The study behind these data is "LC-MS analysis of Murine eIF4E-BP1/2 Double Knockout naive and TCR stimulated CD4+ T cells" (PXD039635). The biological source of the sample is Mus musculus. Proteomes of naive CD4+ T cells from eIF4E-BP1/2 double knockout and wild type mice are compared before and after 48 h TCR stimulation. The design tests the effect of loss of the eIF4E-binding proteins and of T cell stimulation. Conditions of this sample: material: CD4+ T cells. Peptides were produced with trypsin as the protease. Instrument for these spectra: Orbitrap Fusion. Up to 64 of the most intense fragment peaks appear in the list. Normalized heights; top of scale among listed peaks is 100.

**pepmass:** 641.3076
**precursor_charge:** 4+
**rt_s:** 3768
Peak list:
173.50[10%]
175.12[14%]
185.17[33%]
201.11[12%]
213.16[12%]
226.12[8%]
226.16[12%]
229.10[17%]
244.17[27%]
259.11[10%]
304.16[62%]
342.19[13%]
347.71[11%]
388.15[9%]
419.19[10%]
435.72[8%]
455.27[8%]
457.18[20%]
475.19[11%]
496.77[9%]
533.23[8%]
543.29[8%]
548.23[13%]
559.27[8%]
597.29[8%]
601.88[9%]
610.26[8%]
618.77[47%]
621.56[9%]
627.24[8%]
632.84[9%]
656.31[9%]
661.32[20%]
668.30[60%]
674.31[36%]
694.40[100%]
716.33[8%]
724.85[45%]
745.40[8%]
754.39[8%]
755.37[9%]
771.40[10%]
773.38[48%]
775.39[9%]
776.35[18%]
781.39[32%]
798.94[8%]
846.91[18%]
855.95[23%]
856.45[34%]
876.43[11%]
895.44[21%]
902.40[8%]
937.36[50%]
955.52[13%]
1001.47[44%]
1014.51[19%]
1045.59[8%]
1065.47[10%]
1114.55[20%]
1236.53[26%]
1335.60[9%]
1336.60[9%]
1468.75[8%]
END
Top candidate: VKDTDDVPMILVGNKC[Carboxymethyl]DLEDER
Certainty: 99%
Alternatives: none in contention
Modified residues: carboxymethylation on C16; Mass error: +0.9 ppm; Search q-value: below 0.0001; Protein match: Ras-related protein Rap-1b (Rap1b, Q99JI6); Protein's organism: Mus musculus
Peak assignments: 175.12 y1 | 185.17 internal LV-CO | 201.11 internal PM-CO | 213.16 internal LV | 229.10 internal PM | 304.16 y2 | 342.19 internal PMI | 419.19 y3 | 435.72 b8^2+ | 455.27 internal PMIL | 533.23 y8^2+ | 548.23 y4 | 559.27 b5 | 597.29 y15^3+ | 610.26 y10-NH3^2+ | 618.77 y10^2+ | 661.32 y5 | 668.30 y11^2+ | 674.31 b6 | 716.33 y12-NH3^2+ | 724.85 y12^2+ | 755.37 b7-H2O | 773.38 b7 | 776.35 y6 | 781.39 y13^2+ | 846.91 y14^2+ | 895.44 y15^2+ | 937.36 y7 | 1001.47 b9 | 1065.47 y8 | 1114.55 b10 | 1236.53 y10 | 1335.60 y11 | 1336.60 y11 isotope